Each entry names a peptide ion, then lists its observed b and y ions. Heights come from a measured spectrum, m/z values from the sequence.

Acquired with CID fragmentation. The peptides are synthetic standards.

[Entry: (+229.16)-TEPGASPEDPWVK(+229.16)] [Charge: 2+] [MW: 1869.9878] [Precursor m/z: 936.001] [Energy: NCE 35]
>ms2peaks
• [331.218,2] b1
• [376.276,7] y1
• [460.260,14] b2
• [475.344,4] y2
• [614.335,2] b4
• [657.848,2] y10^2+
• [661.423,1] y3
• [685.372,6] b5
• [706.375,2] y11^2+
• [758.476,100] y4
• [772.404,9] b6
• [873.503,3] y5
• [998.499,4] b8
• [1099.599,9] y7
• [1113.526,77] b9
• [1186.631,4] y8
• [1396.658,2] b11
• [1411.742,15] y11
• [1495.727,5] b12
//

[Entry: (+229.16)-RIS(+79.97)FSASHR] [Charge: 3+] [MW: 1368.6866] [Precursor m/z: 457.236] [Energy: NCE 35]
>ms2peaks
• [156.593,2] y2^2+
• [175.119,44] y1
• [193.639,8] b1^2+
• [200.109,1] y3^2+
• [235.627,1] y4^2+
• [250.181,5] b2^2+
• [279.143,2] y5^2+
• [312.178,6] y2
• [333.681,18] b3^2+
• [352.677,6] y6^2+
• [386.271,100] b1
• [399.210,29] y3
• [436.177,56] y7^2+
• [450.731,55] b5^2+
• [470.247,30] y4
• [486.249,5] b6^2+
• [492.719,5] y8^2+
• [499.355,6] b2
• [529.765,5] b7^2+
• [557.279,32] y5
• [598.295,25] b8^2+
• [666.354,2] b3
• [704.347,22] y6
//

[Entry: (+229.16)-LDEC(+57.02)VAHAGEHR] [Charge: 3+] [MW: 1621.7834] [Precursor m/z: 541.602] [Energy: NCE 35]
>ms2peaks
• [175.119,12] y1
• [221.114,1] y3^2+
• [249.625,6] y4^2+
• [285.143,2] y5^2+
• [312.178,41] y2
• [343.254,1] b1
• [353.673,22] y6^2+
• [389.191,6] y7^2+
• [438.725,2] y8^2+
• [441.220,2] y3
• [458.281,20] b2
• [498.242,43] y4
• [518.741,12] y9^2+
• [527.763,48] b7^2+
• [563.282,16] b8^2+
• [569.279,59] y5
• [583.262,14] y10^2+
• [587.324,10] b3
• [591.792,14] b9^2+
• [640.775,4] y11^2+
• [656.314,100] b10^2+
• [706.338,35] y6
• [724.843,31] b11^2+
• [747.354,22] b4
• [777.375,16] y7
• [846.423,19] b5
• [876.443,1] y8
• [917.460,46] b6
//

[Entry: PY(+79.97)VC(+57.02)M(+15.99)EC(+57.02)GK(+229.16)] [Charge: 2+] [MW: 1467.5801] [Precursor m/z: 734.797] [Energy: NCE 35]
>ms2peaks
• [341.090,11] b2
• [376.276,6] y1
• [433.297,8] y2
• [440.158,9] b3
• [515.222,2] y6^2+
• [564.756,1] y7^2+
• [593.328,12] y3
• [600.189,6] b4
• [686.271,100] y8^2+
• [722.370,8] y4
• [747.224,2] b5
• [869.406,6] y5
• [876.267,4] b6
• [1029.437,8] y6
• [1036.297,2] b7
• [1093.319,2] b8
• [1128.505,10] y7
//

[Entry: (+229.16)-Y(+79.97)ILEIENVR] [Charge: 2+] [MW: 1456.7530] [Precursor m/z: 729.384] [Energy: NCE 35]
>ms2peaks
• [274.187,6] y2
• [388.230,29] y3
• [473.200,24] b1
• [517.273,22] y4
• [586.284,19] b2
• [630.357,74] y5
• [699.368,36] b3
• [759.400,18] y6
• [828.411,100] b4
• [872.484,21] y7
• [941.495,44] b5
• [985.568,37] y8
• [1070.537,41] b6
• [1184.580,20] b7
• [1283.649,20] b8
//

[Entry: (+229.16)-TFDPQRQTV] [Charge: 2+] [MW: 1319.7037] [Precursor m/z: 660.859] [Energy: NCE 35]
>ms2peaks
• [331.218,1] b1
• [478.286,1] b2
• [487.766,3] b6^2+
• [551.796,2] b7^2+
• [593.313,100] b3
• [602.320,6] b8^2+
• [728.405,95] y6
• [818.425,1] b5
• [990.500,1] y8
//

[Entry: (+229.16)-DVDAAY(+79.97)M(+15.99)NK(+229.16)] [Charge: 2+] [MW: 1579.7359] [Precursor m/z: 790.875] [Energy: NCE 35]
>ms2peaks
• [345.197,23] b1
• [376.276,15] y1
• [444.266,17] b2
• [476.214,2] y5^2+
• [490.319,5] y2
• [511.733,1] y6^2+
• [559.292,100] b3
• [569.246,5] y7^2+
• [618.780,4] y8^2+
• [630.330,19] b4
• [637.354,5] y3
• [701.367,16] b5
• [880.384,10] y4
• [944.396,9] b6
• [951.421,11] y5
• [1022.458,58] y6
• [1091.432,4] b7
• [1137.485,18] y7
• [1205.475,5] b8
• [1236.553,6] y8
//